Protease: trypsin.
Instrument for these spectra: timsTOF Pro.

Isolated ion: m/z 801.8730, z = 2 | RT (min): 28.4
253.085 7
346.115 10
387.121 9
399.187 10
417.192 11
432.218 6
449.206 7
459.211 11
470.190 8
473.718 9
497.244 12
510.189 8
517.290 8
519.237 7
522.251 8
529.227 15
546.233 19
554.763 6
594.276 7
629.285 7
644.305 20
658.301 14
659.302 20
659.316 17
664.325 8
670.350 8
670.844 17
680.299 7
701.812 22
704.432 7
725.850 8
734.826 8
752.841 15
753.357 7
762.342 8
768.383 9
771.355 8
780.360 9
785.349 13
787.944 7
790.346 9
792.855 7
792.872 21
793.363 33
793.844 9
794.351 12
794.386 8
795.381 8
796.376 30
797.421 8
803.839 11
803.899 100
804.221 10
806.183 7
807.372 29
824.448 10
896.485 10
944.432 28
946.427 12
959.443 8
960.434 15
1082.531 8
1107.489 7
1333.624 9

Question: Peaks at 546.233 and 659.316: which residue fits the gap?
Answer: The interval measures 113.083 and matches leucine or isoleucine (L/I), residue mass 113.084.

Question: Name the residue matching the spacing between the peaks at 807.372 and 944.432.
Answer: The two peaks differ by 137.060; this matches histidine (H), residue mass 137.059.

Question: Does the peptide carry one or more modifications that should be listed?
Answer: The answer is no.

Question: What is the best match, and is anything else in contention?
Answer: VTSEELHYFVQNH
Assignment confidence: confident, 99%

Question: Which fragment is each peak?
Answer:
253.09 y2-NH3
399.19 b4-H2O
417.19 b4
497.24 y4
546.23 b5
594.28 b10-H2O++
644.31 y5
658.30 y10++
659.32 b6
701.81 y11++
768.38 a7
790.35 y6-NH3
792.87 prec-H2O++
793.36 prec-NH3++
796.38 b7
807.37 y6
944.43 y7
959.44 b8
1333.62 b11